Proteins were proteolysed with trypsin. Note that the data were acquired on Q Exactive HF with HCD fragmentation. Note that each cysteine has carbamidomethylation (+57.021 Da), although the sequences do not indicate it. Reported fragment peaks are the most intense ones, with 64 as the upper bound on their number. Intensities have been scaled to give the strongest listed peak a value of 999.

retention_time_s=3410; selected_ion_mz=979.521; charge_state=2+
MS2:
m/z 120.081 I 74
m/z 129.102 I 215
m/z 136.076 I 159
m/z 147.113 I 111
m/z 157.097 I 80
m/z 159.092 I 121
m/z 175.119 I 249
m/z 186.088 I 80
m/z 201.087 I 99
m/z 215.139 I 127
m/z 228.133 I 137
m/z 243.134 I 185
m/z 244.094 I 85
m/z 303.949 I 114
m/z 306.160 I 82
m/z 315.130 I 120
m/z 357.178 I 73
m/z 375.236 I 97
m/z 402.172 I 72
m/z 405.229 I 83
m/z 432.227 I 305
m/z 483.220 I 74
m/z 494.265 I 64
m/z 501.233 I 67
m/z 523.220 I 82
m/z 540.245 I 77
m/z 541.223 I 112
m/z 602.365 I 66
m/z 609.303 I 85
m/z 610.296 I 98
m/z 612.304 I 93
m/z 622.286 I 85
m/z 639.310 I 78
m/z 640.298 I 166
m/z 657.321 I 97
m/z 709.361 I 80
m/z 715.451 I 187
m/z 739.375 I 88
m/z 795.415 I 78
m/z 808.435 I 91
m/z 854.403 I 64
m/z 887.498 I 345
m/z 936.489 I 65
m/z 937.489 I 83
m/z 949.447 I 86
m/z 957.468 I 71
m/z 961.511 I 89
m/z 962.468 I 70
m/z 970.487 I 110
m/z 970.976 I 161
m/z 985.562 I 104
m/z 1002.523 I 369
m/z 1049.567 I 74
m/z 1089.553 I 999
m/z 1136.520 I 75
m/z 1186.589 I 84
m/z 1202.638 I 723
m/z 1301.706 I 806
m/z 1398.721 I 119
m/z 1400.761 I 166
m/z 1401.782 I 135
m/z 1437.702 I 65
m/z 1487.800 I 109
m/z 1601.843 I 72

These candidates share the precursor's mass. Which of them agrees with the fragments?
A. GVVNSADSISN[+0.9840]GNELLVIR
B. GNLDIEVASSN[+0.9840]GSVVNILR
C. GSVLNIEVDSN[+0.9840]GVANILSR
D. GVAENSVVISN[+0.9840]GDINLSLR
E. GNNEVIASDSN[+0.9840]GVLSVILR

Option D: GVAENSVVISN[+0.9840]GDINLSLR.

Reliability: 0.99
Assignments: {"a2": 129.10, "b2": 157.10, "y1": 175.12, "int. AE": 201.09, "b3": 228.13, "int. EN": 244.09, "int. AEN": 315.13, "b4": 357.18, "y3": 375.24, "b6-H2O": 540.25, "b6-NH3": 541.22, "y5": 602.37, "b7-H2O": 639.31, "b7-NH3": 640.30, "b7": 657.32, "y6": 715.45, "b8-NH3": 739.38, "y8": 887.50, "y9": 1002.52, "y10": 1089.55, "y11": 1202.64, "y12": 1301.71, "y13": 1400.76, "y14": 1487.80, "y15": 1601.84}